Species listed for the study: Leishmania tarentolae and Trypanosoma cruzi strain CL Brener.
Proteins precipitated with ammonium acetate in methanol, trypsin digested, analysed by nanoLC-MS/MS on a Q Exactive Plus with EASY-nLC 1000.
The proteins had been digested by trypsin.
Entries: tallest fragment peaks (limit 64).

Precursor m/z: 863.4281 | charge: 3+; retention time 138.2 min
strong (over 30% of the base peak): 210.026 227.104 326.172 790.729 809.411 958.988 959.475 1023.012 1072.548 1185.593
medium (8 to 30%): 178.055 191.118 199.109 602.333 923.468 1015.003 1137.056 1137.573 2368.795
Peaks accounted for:
1023.012 y18++
227.104 int(PE)
809.411 y14++
958.988 y17++
1185.593 y21++
1072.548 y19++
326.172 int(PEV)
790.729 y21+++
923.468 y16++
199.109 int(PE-CO)
1137.056 y20++
602.333 y5+
191.118 a2+
Suggested sequence: AFPEVQALDGLLRNEMSDENIAR
Probability: 0.90
Modified residues: none
Molecular formula: C110H178N32O38S
Calculated monoisotopic mass: 2587.2701 Da
Error: -2.9 ppm
Bonds covered: 8 of 22
Precursor neutral mass: 2587.262 Da
Order not shown by the fragments: A1-F2, L8-D9, G10-D18, E19-R23